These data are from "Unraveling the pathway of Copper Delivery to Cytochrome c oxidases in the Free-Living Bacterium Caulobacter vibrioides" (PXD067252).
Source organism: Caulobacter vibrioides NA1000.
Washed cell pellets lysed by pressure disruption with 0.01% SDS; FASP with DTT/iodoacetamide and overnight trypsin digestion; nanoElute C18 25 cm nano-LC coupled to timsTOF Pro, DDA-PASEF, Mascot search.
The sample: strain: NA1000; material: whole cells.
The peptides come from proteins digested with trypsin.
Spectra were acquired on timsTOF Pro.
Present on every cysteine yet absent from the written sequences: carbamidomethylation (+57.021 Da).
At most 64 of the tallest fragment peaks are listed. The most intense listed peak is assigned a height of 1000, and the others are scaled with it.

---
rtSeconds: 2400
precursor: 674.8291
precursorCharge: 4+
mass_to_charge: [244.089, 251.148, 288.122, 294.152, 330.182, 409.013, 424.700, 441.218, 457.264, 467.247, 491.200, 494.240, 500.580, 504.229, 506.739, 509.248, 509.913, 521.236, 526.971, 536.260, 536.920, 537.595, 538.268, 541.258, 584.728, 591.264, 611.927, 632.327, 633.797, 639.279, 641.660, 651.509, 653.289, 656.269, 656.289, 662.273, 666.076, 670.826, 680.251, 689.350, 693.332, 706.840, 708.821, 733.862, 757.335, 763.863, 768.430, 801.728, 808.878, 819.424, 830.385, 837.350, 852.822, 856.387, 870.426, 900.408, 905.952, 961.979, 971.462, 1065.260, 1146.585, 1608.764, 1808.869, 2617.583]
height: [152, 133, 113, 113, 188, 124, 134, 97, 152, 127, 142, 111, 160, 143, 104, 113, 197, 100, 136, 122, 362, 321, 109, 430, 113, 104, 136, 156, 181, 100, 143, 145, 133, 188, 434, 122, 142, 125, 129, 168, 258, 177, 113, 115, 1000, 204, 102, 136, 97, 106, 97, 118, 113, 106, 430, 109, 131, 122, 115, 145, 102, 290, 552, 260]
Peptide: MKQDIHPDYHFITVTLTDGSSYK
How sure: 90%
Alternative assignments: none in contention
PTMs: none | Formula: C121H182N30O38S | Error: -2.9 ppm | Share of listed intensity explained: 31% | Cleavages seen: 6 of 22 | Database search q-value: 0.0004 | Neutral mass: 2695.287 Da
Explained peaks: 509.248 (b12+++), 541.258 (y5), 656.289 (y6), 757.335 (y7), 870.426 (y8), 961.979 (b16-NH3++), 971.462 (y9), 1608.764 (b13-H2O), 1808.869 (b15-H2O)